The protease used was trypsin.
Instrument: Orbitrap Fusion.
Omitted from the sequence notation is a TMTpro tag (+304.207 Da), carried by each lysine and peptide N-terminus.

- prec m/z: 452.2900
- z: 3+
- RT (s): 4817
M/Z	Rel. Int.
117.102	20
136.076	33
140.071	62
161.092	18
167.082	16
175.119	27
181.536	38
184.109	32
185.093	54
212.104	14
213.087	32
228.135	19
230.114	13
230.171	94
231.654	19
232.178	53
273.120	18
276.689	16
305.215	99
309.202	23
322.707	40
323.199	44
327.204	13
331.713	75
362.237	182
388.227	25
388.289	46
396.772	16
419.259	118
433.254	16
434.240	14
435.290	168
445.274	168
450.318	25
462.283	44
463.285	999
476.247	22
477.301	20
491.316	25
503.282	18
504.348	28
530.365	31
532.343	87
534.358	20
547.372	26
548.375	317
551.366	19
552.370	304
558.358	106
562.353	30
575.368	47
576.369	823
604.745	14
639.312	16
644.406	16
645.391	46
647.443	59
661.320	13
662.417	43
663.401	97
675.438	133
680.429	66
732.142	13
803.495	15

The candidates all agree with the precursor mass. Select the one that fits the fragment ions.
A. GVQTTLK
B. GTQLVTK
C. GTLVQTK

C (GTLVQTK). Tally of matched b and y ions: 1 for A, 5 for B and 8 for C.

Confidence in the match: probable
Ions assigned:
ion	m/z
b(2)	463.285
b(3)	576.369
a(3)	548.375
y(2)	552.370
b(1)	362.237
b(2)-H2O	445.274
a(2)	435.290
b(4)	675.438
b(3)-H2O	558.358
tag ion	305.215
y(3)-NH3	663.401
y(3)-H2O++	331.713
y(3)	680.429
a(4)	647.443
y(3)-H2O	662.417
y(2)-H2O	534.358
internal VQ	228.135
y(2)++	276.689
b(5)	803.495
internal QT-H2O	212.104
internal QT	230.114